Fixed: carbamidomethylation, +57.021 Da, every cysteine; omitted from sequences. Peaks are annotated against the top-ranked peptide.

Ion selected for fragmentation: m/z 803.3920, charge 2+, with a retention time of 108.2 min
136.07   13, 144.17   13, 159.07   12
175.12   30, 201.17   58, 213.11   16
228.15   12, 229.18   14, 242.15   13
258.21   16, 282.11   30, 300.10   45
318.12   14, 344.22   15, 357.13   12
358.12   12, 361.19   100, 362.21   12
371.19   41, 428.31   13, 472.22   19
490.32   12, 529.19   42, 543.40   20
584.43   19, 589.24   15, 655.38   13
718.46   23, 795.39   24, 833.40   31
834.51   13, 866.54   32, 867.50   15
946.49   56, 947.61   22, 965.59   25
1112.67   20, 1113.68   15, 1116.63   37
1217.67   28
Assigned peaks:
m/z 175.12: y1 +R
m/z 361.19: y2 +W
m/z 589.24: y4 +LD
m/z 718.46: y5 +E
m/z 833.40: y6 +D
m/z 946.49: y7 +L
m/z 1116.63: y9 +GI
m/z 1217.67: y10 +T
m/z 144.17: b1 +[Acetyl]-T
m/z 318.12: b3 +SS
m/z 490.32: b5 +AT
m/z 344.22: y2-NH3
m/z 213.11: b2-H2O
m/z 300.10: b3-H2O
m/z 371.19: b4-H2O
m/z 472.22: b5-H2O
m/z 529.19: b6-H2O
m/z 159.07: W immonium
m/z 362.21: y2 isotope
m/z 834.51: y6 isotope
m/z 947.61: y7 isotope
Candidate peptides:
1. [Acetyl]-TSSATGILDELDWR	0.99
Modified residues: acetylation on the N-terminus | Chemical formula: C69H108N18O26 | Precursor mass error: +0.8 ppm | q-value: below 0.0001 | Organism: Mycolicibacterium smegmatis | Stretches of unproven order: G6-I7, L11-D12

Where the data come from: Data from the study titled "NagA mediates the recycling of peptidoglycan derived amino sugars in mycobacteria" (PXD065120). The material is from Mycolicibacterium smegmatis. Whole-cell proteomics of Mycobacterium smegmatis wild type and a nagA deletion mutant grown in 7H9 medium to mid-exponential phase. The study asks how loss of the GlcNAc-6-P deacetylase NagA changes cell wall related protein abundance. Experimental condition: material: whole cells; medium: Middlebrook 7H9; time: mid-exponential phase (OD600 0.8); genotype: wild type. Proteins were cut into peptides with trypsin. Measured on Orbitrap Fusion. Fragment masses are of low resolution, good to about 0.5 m/z.